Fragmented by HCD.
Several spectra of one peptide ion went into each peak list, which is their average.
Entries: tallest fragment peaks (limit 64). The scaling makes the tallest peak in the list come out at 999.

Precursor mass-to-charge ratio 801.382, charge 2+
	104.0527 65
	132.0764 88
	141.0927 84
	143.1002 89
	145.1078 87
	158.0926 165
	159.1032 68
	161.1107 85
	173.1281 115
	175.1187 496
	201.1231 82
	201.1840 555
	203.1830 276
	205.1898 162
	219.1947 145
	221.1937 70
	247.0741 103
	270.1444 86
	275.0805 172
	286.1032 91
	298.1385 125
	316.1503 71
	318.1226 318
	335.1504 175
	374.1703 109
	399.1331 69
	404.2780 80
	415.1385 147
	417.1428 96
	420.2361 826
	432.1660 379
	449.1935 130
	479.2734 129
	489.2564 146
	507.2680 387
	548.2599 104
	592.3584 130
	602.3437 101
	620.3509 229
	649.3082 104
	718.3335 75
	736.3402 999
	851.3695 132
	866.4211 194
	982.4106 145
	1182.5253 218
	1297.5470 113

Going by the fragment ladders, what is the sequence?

Precursor neutral mass is 1600.749 Da (m/z 801.382, charge state 2+).

y ladder, read from the C-terminal end, beginning with water plus a proton (19.018):
y1 175.1187: +156.1009 = R
y ion 335.1504: +160.0317 = possibly C + G (order not shown)
y ion 449.1935: +114.0431 = N
y ion 548.2599: +99.0664 = V
y ion 649.3082: +101.0483 = T
y ion 736.3402: +87.0320 = S
y ion 851.3695: +115.0293 = D
y ion 982.4106: +131.0411 = M
y ion 1182.5253: +200.1147 = possibly L/I + S, or T + V (order not shown)
From the last y ion up to MH+: 419.23 = D with the terminal +304.21

Starting from a proton (1.007), the b series reads from the N-terminus:
b1 420.2361: +419.2288 = D with the terminal +304.21
b2 507.2680: +87.0319 = S
b3 620.3509: +113.0829 = L/I
b5 866.4211: +246.0702 = possibly D + M (order not shown)

Partial sequence: [iTRAQ8plex]-DSLMDSTVN<160.0317>R. Read L as L or I.

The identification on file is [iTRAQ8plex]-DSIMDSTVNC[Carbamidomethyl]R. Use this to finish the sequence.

C[Carbamidomethyl] weighs 160.031, for the gap of 160.0317.
The whole peptide comes to 1600.749 Da, against 1600.749 measured.

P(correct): 99%
Matched peaks: 104.0527 [imm(M)], 158.0926 [y1-NH3], 173.1281 [internal SI-CO], 175.1187 [y1], 201.1231 [internal SI], 247.0741 [internal MD], 275.0805 [internal NC[Carbamidomethyl]], 316.1503 [y5-H2O++], 318.1226 [y2-NH3], 335.1504 [y2], 420.2361 [b1], 432.1660 [y3-NH3], 449.1935 [y3], 479.2734 [a2], 489.2564 [b2-H2O], 507.2680 [b2], 548.2599 [y4], 592.3584 [a3], 602.3437 [b3-H2O], 620.3509 [b3], 649.3082 [y5], 718.3335 [y6-H2O], 736.3402 [y6], 851.3695 [y7], 866.4211 [b5], 982.4106 [y8], 1182.5253 [y10]